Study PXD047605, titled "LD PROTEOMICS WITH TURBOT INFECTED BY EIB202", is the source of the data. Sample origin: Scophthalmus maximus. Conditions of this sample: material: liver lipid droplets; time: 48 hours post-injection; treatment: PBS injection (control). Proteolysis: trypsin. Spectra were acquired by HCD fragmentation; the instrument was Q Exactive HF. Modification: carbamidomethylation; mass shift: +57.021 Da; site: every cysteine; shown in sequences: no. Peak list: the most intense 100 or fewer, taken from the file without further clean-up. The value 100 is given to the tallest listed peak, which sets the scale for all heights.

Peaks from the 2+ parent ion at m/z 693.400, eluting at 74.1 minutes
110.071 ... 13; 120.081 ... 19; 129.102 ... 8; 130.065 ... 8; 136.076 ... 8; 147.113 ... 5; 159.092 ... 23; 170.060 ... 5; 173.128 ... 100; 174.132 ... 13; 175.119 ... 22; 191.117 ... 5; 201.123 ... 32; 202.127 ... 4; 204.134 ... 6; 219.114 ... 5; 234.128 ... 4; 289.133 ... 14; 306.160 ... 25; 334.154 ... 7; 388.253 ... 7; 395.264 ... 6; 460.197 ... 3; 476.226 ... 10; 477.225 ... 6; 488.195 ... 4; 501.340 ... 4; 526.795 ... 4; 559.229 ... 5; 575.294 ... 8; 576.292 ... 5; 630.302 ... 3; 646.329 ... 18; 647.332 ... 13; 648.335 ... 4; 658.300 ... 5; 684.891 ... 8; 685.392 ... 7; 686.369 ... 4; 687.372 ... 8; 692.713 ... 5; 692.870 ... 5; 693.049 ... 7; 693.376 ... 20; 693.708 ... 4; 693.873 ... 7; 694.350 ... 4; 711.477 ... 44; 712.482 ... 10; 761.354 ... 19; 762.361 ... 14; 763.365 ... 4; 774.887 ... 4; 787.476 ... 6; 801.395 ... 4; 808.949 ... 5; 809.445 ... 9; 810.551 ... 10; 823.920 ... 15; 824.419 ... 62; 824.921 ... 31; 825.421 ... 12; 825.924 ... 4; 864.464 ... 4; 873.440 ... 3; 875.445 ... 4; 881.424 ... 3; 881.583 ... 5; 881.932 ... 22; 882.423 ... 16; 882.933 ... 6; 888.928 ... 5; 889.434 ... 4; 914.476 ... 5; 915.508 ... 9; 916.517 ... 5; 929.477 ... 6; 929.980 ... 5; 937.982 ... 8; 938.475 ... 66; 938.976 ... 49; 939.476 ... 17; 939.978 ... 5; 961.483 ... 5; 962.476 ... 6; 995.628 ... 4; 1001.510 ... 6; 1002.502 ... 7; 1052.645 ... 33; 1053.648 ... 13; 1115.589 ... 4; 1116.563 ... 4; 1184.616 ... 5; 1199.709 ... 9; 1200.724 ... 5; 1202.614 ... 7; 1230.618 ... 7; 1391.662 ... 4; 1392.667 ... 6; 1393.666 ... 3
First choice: WFGNAVPLIALGK (prob. 99%)
PTMs: none | Matched intensity: 23% | Backbone bonds with an ion: 10 of 12 | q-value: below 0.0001
Matched peaks:
- 120.081: imm(F)
- 129.102: y(1)-H2O
- 147.113: y(1)
- 159.092: imm(W)
- 204.134: y(2)
- 306.160: a(2)
- 334.154: b(2)
- 388.253: y(4)
- 395.264: internal PLIA
- 488.195: b(4)-NH3
- 501.340: y(5)
- 559.229: b(5)-NH3
- 658.300: b(6)-NH3
- 684.891: parent-NH3^2
- 685.392: parent-NH3^2+i
- 711.477: y(7)
- 712.482: y(7)+i
- 810.551: y(8)
- 881.583: y(9)
- 995.628: y(10)
- 1052.645: y(11)
- 1053.648: y(11)+i
- 1199.709: y(12)